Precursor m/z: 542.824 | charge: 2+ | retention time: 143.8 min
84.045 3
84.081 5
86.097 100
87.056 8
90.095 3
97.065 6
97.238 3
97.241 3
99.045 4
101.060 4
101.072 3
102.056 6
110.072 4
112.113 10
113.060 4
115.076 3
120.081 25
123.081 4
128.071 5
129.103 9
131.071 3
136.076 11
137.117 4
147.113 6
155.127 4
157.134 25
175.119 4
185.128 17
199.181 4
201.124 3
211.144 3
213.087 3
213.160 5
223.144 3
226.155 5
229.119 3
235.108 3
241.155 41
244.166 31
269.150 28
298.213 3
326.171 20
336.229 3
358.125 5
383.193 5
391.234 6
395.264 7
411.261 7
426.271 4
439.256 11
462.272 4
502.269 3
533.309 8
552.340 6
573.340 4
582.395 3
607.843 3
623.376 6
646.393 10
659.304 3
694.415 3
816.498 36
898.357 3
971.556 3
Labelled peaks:
- 147.113: y1+
- 244.166: y2+
- 391.234: y3+
- 462.272: y4+
- 533.309: y5+
- 646.393: y6+
- 816.498: y8+
- 269.150: b2+
- 326.171: b3+
- 439.256: b4+
- 552.340: b5+
- 623.376: b6+
- 694.415: b7+
- 129.103: y1-H2O+
- 226.155: y2-H2O+
- 112.113: a1+
- 241.155: a2+
- 411.261: a4+
- 157.134: LA-CO internal
- 185.128: LA internal
- 298.213: LLA internal
- 84.045: imm E-H2O
- 84.081: imm K-NH3
- 86.097: imm L/I
- 102.056: imm E
- 120.081: imm F
Candidate: (+26.02)-IEGLLAAFPK (prob. 65%)

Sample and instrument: The biological material was derived from Drosophila melanogaster. Sample conditions: strain: S2R+; material: cells; silac mix: Hakai knockdown (heavy) vs lacZ control knockdown (light), forward. The peptides come from proteins digested with trypsin. The instrument in this experiment was Q Exactive Plus; ions were fragmented by HCD.